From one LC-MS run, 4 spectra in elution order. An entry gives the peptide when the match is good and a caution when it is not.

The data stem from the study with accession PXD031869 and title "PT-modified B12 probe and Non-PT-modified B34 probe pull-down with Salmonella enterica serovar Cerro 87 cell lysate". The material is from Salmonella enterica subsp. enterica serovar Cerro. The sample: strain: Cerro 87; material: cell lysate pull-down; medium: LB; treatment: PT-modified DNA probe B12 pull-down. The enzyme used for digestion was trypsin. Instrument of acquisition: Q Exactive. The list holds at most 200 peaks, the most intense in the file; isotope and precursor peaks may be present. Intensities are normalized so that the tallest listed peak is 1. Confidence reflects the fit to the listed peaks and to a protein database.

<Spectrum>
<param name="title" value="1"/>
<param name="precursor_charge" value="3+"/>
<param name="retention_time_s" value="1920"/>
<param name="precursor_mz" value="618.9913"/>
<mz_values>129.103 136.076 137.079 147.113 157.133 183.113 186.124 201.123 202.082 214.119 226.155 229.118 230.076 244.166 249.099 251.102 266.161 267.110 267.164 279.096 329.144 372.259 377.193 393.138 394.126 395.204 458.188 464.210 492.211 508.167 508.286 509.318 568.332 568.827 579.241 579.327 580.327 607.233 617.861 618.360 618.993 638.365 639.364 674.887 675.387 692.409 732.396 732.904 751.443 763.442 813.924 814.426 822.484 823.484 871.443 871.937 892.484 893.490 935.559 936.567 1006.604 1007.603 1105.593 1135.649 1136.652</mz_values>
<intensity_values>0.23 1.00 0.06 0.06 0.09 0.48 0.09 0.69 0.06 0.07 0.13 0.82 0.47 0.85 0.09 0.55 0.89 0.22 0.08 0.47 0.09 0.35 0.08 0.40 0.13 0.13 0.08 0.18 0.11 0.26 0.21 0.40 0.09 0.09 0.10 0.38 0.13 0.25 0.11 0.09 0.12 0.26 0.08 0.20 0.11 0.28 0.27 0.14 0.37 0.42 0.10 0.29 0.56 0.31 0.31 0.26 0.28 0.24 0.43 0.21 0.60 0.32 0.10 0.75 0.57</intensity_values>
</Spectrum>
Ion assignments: none made
Peptide candidates: no peptide assigned

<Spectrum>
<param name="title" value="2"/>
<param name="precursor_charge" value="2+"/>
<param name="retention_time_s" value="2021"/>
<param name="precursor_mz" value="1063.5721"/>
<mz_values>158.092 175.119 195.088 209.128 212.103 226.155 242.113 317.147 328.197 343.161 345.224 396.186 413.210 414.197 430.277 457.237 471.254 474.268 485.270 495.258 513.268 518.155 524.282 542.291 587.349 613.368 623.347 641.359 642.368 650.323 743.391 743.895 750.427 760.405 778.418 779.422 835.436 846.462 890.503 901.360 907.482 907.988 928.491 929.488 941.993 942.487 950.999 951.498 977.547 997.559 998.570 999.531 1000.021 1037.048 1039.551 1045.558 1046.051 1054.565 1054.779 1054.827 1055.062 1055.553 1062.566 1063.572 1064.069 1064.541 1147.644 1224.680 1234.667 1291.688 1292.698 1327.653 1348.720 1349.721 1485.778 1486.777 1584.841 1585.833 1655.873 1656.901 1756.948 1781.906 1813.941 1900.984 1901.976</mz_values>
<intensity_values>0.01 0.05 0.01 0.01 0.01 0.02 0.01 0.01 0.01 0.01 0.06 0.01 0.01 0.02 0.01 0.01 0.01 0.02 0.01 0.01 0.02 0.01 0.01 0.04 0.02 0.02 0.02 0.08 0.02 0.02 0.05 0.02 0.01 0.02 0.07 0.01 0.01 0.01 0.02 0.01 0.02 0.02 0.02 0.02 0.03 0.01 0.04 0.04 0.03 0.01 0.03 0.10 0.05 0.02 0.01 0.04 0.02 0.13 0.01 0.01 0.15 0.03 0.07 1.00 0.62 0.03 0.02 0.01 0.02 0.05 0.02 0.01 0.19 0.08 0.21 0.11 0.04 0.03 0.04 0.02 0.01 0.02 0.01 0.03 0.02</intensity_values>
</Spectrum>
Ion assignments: none made
Peptide candidates: unidentified

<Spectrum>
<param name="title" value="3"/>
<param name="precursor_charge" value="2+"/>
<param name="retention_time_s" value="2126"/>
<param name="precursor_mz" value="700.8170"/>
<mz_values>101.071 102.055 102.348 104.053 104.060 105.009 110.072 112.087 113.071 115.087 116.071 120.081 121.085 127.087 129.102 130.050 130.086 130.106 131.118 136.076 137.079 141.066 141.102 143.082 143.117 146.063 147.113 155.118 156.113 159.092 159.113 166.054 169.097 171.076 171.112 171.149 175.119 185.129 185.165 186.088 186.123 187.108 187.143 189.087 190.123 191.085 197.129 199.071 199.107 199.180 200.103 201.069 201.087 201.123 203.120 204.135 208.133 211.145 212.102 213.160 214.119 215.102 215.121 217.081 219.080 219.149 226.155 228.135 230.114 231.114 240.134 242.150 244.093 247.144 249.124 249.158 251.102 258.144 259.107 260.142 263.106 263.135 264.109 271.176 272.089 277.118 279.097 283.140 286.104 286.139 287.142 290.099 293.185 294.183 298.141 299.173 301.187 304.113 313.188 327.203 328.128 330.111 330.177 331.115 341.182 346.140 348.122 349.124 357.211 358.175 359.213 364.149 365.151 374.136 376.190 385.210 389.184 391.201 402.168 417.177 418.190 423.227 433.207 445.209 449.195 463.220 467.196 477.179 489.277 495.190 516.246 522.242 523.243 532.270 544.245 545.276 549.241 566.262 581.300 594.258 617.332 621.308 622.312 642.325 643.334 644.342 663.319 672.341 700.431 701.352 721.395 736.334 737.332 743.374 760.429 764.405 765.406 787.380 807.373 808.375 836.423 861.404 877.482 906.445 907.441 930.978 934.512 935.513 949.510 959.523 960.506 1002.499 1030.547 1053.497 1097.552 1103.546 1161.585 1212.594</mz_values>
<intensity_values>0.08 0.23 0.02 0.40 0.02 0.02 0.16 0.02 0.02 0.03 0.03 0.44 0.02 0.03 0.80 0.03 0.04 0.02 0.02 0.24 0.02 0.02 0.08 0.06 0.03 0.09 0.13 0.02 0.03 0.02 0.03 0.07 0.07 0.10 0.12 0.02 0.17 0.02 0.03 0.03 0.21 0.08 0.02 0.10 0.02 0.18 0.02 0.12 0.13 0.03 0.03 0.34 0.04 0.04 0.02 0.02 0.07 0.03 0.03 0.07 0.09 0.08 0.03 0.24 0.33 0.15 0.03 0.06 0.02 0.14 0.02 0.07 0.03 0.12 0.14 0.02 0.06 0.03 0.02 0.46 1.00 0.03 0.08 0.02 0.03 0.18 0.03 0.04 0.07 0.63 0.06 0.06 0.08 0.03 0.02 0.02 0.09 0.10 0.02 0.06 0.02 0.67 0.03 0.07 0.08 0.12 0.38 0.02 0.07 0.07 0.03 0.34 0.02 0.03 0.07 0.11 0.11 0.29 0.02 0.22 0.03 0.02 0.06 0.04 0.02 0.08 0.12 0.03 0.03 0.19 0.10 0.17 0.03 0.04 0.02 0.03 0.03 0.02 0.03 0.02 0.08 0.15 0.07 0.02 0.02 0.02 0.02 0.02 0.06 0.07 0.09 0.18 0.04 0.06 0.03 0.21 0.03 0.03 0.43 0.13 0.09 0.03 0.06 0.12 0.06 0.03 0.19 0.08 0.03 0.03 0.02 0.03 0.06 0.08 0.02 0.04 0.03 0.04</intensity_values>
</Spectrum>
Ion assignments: none made
Peptide candidates: unassigned

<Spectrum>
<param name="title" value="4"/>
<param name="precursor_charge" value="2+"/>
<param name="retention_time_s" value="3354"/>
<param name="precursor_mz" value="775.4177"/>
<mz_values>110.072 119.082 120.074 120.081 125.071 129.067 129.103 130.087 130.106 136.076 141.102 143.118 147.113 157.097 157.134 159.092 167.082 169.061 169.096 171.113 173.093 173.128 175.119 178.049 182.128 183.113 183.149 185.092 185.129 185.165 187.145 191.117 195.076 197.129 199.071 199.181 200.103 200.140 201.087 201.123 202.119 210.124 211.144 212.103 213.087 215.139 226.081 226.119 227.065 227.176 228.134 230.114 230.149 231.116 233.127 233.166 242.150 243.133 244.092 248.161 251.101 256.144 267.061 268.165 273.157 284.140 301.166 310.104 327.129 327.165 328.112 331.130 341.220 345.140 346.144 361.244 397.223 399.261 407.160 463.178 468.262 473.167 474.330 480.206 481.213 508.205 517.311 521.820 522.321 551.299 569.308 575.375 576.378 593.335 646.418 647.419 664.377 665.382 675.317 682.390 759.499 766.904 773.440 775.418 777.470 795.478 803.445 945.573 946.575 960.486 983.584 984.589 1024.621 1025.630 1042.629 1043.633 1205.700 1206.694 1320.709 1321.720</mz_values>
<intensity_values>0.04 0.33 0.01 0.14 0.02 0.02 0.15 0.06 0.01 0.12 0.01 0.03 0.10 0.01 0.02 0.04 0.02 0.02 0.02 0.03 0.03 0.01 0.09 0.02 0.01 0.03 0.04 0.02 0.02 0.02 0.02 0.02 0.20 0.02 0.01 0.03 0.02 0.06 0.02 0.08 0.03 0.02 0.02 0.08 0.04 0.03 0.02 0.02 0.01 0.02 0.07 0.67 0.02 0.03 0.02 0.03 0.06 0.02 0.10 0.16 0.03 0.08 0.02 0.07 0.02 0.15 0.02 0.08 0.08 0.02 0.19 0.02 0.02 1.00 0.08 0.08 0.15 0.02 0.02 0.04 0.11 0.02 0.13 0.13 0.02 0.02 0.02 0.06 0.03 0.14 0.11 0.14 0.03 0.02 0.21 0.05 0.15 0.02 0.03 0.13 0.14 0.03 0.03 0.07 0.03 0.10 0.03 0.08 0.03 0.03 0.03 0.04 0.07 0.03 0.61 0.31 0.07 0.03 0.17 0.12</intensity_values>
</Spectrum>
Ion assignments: none made
Peptide candidates: no peptide assigned